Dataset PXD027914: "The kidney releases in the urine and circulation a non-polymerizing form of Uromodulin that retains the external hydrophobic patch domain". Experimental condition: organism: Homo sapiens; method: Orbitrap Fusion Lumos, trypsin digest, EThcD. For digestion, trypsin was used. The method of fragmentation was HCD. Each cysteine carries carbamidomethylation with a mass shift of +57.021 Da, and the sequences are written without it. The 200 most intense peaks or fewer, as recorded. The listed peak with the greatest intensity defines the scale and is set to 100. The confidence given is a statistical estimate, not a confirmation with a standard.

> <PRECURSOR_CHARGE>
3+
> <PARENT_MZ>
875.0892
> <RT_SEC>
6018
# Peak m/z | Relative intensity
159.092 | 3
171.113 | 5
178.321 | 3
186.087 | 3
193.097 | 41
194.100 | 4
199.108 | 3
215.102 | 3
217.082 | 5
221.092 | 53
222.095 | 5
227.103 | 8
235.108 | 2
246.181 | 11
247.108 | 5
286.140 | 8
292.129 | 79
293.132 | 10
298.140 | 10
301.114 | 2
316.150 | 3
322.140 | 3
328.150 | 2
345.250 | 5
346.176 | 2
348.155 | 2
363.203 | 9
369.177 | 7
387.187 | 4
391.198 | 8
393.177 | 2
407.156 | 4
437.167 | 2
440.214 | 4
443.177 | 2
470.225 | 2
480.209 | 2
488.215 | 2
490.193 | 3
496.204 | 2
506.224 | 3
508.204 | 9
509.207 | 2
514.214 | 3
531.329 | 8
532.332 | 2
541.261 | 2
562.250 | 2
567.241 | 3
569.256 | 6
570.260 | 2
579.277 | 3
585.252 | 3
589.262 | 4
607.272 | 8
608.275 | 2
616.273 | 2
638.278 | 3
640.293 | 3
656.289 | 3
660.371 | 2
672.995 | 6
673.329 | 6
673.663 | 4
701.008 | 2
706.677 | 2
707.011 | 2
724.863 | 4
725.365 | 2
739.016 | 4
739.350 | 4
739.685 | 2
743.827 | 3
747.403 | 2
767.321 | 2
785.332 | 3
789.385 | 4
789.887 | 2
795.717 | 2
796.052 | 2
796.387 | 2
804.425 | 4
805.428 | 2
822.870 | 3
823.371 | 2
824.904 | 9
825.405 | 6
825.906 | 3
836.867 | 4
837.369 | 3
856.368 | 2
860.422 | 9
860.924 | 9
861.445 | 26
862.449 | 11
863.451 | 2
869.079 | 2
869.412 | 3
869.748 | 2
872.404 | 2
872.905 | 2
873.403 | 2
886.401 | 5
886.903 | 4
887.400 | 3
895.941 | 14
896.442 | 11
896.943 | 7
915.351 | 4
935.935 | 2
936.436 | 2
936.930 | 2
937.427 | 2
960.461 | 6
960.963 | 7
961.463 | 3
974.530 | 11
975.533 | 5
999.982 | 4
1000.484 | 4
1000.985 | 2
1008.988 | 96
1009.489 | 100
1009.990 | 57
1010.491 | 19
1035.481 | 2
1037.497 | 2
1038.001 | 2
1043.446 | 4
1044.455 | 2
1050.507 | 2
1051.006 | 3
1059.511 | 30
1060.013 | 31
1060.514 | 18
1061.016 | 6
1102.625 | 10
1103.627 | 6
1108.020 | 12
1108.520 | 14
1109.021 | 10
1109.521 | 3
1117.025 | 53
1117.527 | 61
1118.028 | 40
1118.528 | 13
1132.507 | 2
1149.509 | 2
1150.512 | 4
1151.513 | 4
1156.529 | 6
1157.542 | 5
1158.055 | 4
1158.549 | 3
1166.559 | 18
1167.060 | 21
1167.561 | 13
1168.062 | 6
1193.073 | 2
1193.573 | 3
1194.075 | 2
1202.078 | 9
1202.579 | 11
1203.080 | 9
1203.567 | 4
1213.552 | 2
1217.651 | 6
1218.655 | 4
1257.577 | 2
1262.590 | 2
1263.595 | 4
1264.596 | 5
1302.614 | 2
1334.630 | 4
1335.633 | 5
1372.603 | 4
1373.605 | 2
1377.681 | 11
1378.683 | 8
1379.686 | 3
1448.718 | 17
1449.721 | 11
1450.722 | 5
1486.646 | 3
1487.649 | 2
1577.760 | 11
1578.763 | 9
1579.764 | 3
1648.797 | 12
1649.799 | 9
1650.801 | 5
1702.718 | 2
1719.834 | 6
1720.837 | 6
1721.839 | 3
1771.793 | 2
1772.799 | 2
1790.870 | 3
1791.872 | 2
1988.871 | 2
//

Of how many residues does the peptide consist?
25 amino acid residues.

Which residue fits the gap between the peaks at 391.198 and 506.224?
Gap 115.026: aspartate (D), residue mass 115.027.

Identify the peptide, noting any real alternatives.
1. GYAVDTPEAAAEACDKIGGSEWVVK: 90%

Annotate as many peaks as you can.
1009.49 -> y19++ 13C | 1008.99 -> y19++ | 292.13 -> b3 | 1117.53 -> y21++ 13C | 1009.99 -> y19++ 13C2 | 221.09 -> b2 | 1117.03 -> y21++ | 193.10 -> a2 | 1118.03 -> y21++ 13C2 | 1060.01 -> y20++ 13C | 1059.51 -> y20++ | 861.45 -> y8 | 1167.06 -> y22++ 13C | 1010.49 -> y19++ 13C3 | 1060.51 -> y20++ 13C2 | 1166.56 -> y22++ | 1448.72 -> y13 | 1108.52 -> y21-H2O++ 13C | 895.94 -> y17++ | 1167.56 -> y22++ 13C2 | 1118.53 -> y21++ 13C3 | 1648.80 -> y15 | 1108.02 -> y21-H2O++ | 1377.68 -> y12 | 974.53 -> y9 | 862.45 -> y8 13C | 1202.58 -> y23++ 13C | 1577.76 -> y14 | 1449.72 -> y13 13C | 246.18 -> y2 | 896.44 -> y17++ 13C | 298.14 -> internal PEA | 1109.02 -> y21-H2O++ 13C2 | 1102.63 -> y10 | 293.13 -> b3 13C | 363.20 -> a4 | 824.90 -> y15++ | 1649.80 -> y15 13C | 1202.08 -> y23++ | 860.42 -> y16++ | 1578.76 -> y14 13C | 1203.08 -> y23++ 13C2 | 860.92 -> y16++ 13C | 531.33 -> y4 | 1378.68 -> y12 13C | 227.10 -> internal PE | 391.20 -> b4 | 286.14 -> internal AVD | 607.27 -> b6 | 369.18 -> internal PEAA | 896.94 -> y17++ 13C2 | 960.96 -> y18++ 13C | 1061.02 -> y20++ 13C3 | 960.46 -> y18++ | 569.26 -> internal PEAAAE | 1719.83 -> y16 | 825.41 -> y15++ 13C | 1168.06 -> y22++ 13C3 | 1217.65 -> y11 | 1103.63 -> y10 13C | 1720.84 -> y16 13C | 886.40 -> b9-H2O | 222.10 -> b2 13C | 171.11 -> internal AV | 1450.72 -> y13 13C2 | 975.53 -> y9 13C | 345.25 -> y3 | 217.08 -> internal DT | 1650.80 -> y15 13C2 | 804.43 -> y7 | 589.26 -> b6-H2O | 440.21 -> internal PEAAA | 1000.48 -> y19-H2O++ 13C | 1218.66 -> y11 13C | 194.10 -> a2 13C | 724.86 -> y13++ | 789.39 -> y14++ | 999.98 -> y19-H2O++ | 387.19 -> internal AVDT | 159.09 -> imm. W | 825.91 -> y15++ 13C2 | 1579.76 -> y14 13C2 | 316.15 -> internal VDT | 1379.69 -> y12 13C2 | 1109.52 -> y21-H2O++ 13C3 | 961.46 -> y18++ 13C2 | 887.40 -> b9-H2O 13C | 1193.57 -> y23-NH3++ | 869.41 -> precursor-H2O+++ 13C | 1721.84 -> y16 13C2 | 1790.87 -> y17 | 579.28 -> a6 | 215.10 -> internal VD | 506.22 -> b5 | 199.11 -> internal TP | 1051.01 -> y20-H2O++ 13C | 747.40 -> y6 | 235.11 -> internal YA | 725.37 -> y13++ 13C | 863.45 -> y8 13C2 | 869.08 -> precursor-H2O+++ | 1000.99 -> y19-H2O++ 13C2 | 869.75 -> precursor-H2O+++ 13C2 | 789.89 -> y14++ 13C | 608.28 -> b6 13C | 1791.87 -> y17 13C | 805.43 -> y7 13C | 1050.51 -> y20-H2O++ | 532.33 -> y4 13C | 660.37 -> y5 | 328.15 -> internal TPE | 1194.08 -> y23-NH3++ 13C | 488.22 -> b5-H2O | 443.18 -> internal DTPE | 1193.07 -> y23-H2O++ | 570.26 -> internal PEAAAE 13C

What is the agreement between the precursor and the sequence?
Calculation gives m/z 875.0830, hence an error of +7.1 ppm.

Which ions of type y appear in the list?
y2, y3, y4, y5, y6, y7, y8, y9, y10, y11, y12, y13, y14, y15, y16, y17, y18, y19, y20, y21, y22 and y23.

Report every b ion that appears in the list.
b2, b3, b4, b5 and b6.

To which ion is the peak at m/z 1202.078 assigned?
What appears at m/z 1202.078 is y23++, namely the last 23 residues (AVDTPEAAAEACDKIGGSEWVVK), charge 2+.